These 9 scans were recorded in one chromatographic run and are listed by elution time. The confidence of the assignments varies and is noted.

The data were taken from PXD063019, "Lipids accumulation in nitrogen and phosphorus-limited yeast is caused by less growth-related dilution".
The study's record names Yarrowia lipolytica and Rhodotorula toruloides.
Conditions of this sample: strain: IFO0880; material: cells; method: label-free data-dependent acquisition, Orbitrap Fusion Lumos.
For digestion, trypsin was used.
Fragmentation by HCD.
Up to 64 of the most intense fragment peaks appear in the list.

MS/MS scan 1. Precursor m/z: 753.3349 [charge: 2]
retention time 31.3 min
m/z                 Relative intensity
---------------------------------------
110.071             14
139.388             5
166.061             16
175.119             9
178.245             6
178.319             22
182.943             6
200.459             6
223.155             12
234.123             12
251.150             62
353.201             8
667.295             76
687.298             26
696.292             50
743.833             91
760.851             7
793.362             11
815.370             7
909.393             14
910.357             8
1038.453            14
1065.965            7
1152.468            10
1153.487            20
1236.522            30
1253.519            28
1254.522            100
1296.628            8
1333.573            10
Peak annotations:
y1	175.119
y5	687.298
y6	815.370
y10	1236.522
y11	1333.573
y11++	667.295
Best match: TAPSGNYQGYYER
Estimated probability: 0.90
Chemical formula: C66H92N18O23
Bonds covered: 5 of 12

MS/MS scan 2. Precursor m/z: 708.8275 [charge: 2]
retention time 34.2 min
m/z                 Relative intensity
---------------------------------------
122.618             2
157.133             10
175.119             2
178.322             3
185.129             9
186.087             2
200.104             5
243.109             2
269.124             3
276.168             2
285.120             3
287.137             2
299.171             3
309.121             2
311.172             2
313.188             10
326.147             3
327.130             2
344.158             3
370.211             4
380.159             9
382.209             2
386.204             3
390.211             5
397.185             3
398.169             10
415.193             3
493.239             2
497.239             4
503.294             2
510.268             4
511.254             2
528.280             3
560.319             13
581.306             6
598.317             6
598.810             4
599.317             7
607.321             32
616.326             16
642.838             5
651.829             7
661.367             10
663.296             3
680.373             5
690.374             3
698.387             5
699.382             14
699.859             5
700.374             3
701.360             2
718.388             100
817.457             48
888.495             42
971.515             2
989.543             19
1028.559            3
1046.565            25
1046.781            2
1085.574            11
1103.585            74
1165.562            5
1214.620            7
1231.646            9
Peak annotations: none
Best match: unassigned
Seems to contain ions of: LAQGGTAVGTGLNTR/2 at m/z 708.38, with y1 175.119, b2 185.129, y2 276.168, b3 313.188, b4 370.211, y3 390.211, y4 503.294, b6 528.280, y5 560.319, b7 599.317, y6 661.367, b8 698.387, y7 718.388, y8 817.457, y9 888.495, y10 989.543, y11 1046.565, y12 1103.585, y13 1231.646

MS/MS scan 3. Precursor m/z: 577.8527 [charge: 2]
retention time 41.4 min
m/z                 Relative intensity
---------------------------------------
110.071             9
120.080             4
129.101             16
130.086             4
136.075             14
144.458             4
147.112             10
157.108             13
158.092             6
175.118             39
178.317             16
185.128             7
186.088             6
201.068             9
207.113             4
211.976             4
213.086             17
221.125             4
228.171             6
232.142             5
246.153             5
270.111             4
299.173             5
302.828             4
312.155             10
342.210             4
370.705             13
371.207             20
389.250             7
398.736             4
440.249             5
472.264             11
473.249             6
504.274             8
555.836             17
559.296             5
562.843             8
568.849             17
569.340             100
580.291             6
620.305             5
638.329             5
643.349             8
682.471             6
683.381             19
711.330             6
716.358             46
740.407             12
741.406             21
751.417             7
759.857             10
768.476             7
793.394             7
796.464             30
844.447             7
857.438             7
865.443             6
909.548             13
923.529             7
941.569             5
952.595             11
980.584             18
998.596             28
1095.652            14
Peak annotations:
y1	175.118
y2	246.153
y9	941.569
y10	998.596
b5	473.249
b7	683.381
b8	796.464
b8++	398.736
b9	909.548
b10	980.584
y1-H2O	157.108
y1-NH3	158.092
y3-NH3	342.210
a10	952.595
parent-H2O++	568.849
parent-NH3++	569.340
Best match: RGTASPLILAR
Estimated probability: 0.95
Chemical formula: C50H91N17O14
Bonds covered: 7 of 10

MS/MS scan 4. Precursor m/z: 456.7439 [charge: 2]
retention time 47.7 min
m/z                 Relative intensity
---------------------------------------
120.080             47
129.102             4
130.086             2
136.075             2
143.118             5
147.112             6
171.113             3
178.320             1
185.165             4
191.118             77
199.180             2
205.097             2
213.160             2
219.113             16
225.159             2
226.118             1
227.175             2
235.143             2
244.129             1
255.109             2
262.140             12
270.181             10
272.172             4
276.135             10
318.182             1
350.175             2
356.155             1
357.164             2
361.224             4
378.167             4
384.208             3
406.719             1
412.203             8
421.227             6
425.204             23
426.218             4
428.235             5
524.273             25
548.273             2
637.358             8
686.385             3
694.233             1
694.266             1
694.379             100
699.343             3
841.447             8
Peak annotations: none
Best match: no confident match

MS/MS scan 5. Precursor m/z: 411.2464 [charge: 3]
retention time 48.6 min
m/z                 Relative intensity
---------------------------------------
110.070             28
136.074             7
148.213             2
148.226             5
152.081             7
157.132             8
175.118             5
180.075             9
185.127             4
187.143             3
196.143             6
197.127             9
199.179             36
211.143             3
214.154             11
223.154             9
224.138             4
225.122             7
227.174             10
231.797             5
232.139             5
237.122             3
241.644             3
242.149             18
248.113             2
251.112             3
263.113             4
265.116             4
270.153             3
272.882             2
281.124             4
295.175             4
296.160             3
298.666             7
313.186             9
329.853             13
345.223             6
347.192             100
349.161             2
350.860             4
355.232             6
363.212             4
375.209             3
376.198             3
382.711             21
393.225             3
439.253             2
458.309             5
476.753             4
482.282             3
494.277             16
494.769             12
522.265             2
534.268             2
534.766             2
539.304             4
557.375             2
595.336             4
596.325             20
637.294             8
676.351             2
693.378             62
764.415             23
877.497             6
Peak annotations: none
Best match: unidentified

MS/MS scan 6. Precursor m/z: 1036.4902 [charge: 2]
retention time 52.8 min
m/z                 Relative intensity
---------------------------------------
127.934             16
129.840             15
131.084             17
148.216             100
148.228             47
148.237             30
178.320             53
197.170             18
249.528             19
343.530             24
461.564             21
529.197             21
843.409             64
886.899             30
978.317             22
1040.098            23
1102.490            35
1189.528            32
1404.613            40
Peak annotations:
y10	1102.490
y11	1189.528
y13	1404.613
y16++	843.409
Best match: AIDSPALSQSPTLEGADDER
Estimated probability: 0.60

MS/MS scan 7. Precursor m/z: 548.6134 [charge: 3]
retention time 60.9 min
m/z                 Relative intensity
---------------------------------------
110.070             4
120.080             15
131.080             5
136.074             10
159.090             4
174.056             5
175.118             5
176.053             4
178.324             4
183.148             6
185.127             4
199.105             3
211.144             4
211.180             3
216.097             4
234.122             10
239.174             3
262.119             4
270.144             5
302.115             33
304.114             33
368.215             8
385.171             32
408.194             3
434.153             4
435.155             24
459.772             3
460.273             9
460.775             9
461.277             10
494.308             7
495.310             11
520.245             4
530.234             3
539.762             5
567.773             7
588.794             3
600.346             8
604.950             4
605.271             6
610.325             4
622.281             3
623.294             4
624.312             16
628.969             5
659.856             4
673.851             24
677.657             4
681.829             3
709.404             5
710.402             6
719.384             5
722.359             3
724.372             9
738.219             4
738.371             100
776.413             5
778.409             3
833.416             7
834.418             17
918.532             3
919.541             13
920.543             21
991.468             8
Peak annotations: none
Best match: unknown

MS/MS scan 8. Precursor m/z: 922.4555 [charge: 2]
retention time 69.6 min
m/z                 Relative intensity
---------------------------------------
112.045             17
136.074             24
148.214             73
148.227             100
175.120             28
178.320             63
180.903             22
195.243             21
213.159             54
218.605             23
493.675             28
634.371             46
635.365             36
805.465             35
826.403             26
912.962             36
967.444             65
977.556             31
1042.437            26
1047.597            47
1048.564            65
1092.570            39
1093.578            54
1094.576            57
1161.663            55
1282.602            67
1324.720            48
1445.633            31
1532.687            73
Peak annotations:
y1	175.120
y9	967.444
y12	1282.602
y13	1445.633
y14	1532.687
b2	213.159
Imm-Y	136.074
Best match: VLVSYSDIDGFGESTVR
Estimated probability: 0.90
Chemical formula: C81H126N20O29
Bonds covered: 6 of 16

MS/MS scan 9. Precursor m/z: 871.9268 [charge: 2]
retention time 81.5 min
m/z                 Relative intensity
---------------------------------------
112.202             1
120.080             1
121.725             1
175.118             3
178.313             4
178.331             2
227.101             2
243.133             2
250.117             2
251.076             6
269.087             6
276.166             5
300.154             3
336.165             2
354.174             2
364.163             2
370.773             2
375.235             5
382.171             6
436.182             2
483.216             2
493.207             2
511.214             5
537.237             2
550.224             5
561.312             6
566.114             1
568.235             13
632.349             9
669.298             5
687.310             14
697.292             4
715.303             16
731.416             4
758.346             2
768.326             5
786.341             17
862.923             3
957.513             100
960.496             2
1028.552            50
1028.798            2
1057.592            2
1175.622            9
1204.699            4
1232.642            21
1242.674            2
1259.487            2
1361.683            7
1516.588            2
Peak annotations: none
Best match: unassigned